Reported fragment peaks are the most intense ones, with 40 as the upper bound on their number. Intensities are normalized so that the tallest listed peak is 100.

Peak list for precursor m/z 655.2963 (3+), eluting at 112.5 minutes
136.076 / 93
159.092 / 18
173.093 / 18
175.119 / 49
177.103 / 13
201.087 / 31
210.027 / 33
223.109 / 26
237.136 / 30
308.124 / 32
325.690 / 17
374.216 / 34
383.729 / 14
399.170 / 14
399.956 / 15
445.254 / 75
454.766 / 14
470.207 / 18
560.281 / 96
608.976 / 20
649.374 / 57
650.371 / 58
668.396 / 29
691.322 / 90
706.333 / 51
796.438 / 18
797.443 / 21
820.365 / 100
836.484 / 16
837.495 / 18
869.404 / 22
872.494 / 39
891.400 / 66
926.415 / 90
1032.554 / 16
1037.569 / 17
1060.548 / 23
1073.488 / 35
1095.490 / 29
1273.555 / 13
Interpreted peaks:
m/z 175.119: y1
m/z 374.216: y3
m/z 445.254: y4
m/z 560.281: y5
m/z 691.322: y6
m/z 820.365: y7
m/z 891.400: y8
m/z 1095.490: y10
m/z 237.136: b2
m/z 706.333: b6
m/z 869.404: b7
m/z 926.415: b8
m/z 1073.488: b9
m/z 173.093: int. AE-28
m/z 201.087: int. AE
m/z 399.170: int. PDW
m/z 470.207: int. PDWA
m/z 136.076: Y immonium
m/z 159.092: W immonium
Peptide call: VHPDWAYGFAEMDAAQR
Confidence: high
Elemental formula: C88H122N24O26S
Calculated mass: 1962.8683 Da
Error: -0.6 ppm
Bond coverage: 11 of 16
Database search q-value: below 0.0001
Precursor neutral mass: 1962.867 Da
Order not shown by the fragments: V1-H2, P3-A6, A15-Q16

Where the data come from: Digestion protease: trypsin. Source instrument: Q Exactive.